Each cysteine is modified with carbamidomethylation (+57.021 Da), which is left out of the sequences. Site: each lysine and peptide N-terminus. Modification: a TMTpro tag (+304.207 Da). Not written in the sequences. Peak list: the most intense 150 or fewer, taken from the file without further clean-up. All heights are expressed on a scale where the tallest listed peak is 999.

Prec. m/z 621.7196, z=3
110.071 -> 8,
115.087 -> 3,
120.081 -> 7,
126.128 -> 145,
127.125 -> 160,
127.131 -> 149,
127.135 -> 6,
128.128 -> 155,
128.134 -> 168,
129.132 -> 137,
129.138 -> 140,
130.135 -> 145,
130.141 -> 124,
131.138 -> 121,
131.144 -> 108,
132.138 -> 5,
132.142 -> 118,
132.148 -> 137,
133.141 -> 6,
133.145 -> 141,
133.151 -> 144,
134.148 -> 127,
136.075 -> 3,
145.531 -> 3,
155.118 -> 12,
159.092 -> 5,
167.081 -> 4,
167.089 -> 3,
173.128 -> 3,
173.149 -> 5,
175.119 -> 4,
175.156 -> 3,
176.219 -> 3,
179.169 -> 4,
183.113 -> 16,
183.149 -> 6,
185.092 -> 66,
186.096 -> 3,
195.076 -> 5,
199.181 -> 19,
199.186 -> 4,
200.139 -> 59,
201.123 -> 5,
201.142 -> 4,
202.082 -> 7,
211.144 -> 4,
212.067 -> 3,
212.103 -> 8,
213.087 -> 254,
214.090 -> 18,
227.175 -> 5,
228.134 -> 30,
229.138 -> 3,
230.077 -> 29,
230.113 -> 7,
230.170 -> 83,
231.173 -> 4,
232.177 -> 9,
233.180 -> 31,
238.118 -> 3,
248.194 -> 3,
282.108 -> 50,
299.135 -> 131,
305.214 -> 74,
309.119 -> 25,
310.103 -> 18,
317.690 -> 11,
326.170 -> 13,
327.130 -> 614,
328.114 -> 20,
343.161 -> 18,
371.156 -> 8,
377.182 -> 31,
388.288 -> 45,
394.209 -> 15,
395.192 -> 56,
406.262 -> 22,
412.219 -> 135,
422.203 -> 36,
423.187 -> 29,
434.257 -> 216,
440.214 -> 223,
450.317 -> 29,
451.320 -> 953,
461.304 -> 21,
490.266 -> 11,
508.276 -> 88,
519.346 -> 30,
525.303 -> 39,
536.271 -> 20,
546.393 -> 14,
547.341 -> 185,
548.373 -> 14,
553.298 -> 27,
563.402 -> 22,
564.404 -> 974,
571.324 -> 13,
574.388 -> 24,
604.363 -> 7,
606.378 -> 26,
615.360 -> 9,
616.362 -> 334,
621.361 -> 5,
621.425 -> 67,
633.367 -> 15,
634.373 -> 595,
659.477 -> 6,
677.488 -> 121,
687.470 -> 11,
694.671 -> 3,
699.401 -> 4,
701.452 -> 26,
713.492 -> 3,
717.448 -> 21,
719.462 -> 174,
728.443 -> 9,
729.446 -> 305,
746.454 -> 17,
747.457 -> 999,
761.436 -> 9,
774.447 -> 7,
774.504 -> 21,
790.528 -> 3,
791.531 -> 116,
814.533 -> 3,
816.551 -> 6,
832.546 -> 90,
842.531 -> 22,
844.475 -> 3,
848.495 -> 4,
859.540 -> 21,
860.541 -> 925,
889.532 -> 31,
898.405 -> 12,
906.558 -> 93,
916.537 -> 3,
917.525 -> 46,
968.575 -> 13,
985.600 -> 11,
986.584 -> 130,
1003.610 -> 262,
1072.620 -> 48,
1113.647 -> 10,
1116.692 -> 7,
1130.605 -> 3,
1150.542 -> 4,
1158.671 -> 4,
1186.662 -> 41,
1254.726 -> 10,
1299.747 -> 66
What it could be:
1. EISLLPDNLLK: 99%
Modified residues: only the fixed ones | Molecular formula: C73[13C]14H149N15[15N]4O24 | Calculated mass: 1862.1374 Da | Precursor mass error: -0.2 ppm | Explained intensity: 88% | Bond coverage: 10 of 10 | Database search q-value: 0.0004 | Protein: Protein-serine/threonine kinase (PDK1, A0A9F2QYX7) | Location: 68-78
Identified fragments: reporter = 126.13, reporter = 127.13, reporter = 127.13, reporter = 127.14, reporter = 128.13, reporter = 128.13, reporter = 129.13, reporter = 129.14, reporter = 130.14, reporter = 130.14, reporter = 131.14, reporter = 131.14, reporter = 132.14, reporter = 132.14, reporter = 132.15, reporter = 133.14, reporter = 133.15, reporter = 133.15, reporter = 134.15, internal-IS-CO = 173.13, internal-IS-H2O = 183.11, internal-LP-CO = 183.15, internal-PD-CO = 185.09, internal-PD-CO M+1 = 186.10, internal-LL-CO = 199.18, internal-NL-CO = 200.14, internal-IS = 201.12, internal-NL-CO M+1 = 201.14, internal-DN-CO = 202.08, internal-LP = 211.14, internal-PD = 213.09, internal-PD M+1 = 214.09, internal-LL = 227.18, internal-NL = 228.13, internal-NL M+1 = 229.14, internal-DN = 230.08, intact tag = 305.21, internal-LPD = 326.17, internal-PDN = 327.13, internal-DNL = 343.16, a1 = 406.26, b1 = 434.26, internal-LPDN = 440.21, y1 = 451.32, a2 = 519.35, y2-H2O = 546.39, b2 = 547.34, internal-PDNLL = 553.30, y2 = 564.40, a3 = 606.38, b3-H2O = 616.36, b3 = 634.37, y3-H2O = 659.48, y3 = 677.49, a4 = 719.46, b4-H2O = 729.45, b4 = 747.46, y4-NH3 = 774.50, y4 = 791.53, a5 = 832.55, b5-H2O = 842.53, b5 = 860.54, y5-NH3 = 889.53, y5 = 906.56, y6-H2O = 985.60, y6-NH3 = 986.58, y6 = 1003.61, b7 = 1072.62, y7 = 1116.69, a8 = 1158.67, b8 = 1186.66, b9 = 1299.75

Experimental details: The sample was obtained from Python bivittatus. The sample: material: heart ventricle tissue; mixed: pooled feeding timepoints (TMT multiplex). The sample was digested using trypsin. Data were collected on Q Exactive HF-X. Charge deconvolution was applied to those fragments whose charge was readable.